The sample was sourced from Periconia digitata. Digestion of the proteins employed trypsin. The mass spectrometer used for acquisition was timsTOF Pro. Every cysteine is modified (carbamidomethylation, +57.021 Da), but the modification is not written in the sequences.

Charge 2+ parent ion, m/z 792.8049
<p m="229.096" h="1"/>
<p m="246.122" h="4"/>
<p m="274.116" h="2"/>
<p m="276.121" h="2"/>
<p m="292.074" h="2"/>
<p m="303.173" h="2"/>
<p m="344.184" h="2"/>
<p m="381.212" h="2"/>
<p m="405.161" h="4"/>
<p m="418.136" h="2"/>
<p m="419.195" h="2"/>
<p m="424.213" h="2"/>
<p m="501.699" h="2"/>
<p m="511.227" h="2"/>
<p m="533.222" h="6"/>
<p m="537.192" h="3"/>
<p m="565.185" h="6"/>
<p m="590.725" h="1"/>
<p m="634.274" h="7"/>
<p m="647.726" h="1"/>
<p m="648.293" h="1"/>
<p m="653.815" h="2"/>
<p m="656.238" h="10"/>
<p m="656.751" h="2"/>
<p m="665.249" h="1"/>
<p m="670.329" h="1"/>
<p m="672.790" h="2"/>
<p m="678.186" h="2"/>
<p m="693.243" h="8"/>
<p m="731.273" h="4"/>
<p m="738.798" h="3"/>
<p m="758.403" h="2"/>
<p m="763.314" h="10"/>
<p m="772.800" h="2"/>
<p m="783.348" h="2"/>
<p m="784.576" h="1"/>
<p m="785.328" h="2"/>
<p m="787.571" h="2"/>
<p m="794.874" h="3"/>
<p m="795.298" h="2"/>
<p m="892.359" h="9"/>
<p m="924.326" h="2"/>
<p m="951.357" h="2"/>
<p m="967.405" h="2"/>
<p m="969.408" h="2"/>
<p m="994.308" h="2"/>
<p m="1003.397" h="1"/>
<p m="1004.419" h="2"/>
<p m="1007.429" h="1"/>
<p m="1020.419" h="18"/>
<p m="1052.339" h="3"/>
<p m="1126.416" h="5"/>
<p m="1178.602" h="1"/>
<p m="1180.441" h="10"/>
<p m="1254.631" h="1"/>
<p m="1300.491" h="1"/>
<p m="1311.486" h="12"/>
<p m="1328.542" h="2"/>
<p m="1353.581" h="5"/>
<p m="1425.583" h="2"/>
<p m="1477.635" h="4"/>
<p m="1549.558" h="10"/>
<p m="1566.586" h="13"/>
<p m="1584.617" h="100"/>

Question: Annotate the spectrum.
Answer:
y2 +QR: 303.173
y4 +DD: 533.222
y5 +T: 634.274
y6 +E: 763.314
y7 +E: 892.359
y8 +Q: 1020.419
y9 +C: 1180.441
y9++: 590.725
y10 +M: 1311.486
y10++: 656.238
b2 +CI: 274.116
b3 +M: 405.161
b4 +C: 565.185
b5 +Q: 693.243
y8-NH3: 1003.397
y8-H2O++: 501.699
y10-NH3++: 647.726
a2: 246.122
a4: 537.192
a5: 665.249
internal-CQE: 418.136

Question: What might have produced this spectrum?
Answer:
1) CIMCQEETDDQR (0.99)

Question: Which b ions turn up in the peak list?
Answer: b2, b3, b4 and b5.

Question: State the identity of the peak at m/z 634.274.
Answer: m/z 634.274, ion y5, the last 5 residues (TDDQR), charge 1+.

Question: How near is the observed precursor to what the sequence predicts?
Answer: The mass error is -3.9 ppm, as the calculated m/z is 792.8080.

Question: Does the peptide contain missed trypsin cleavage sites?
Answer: None.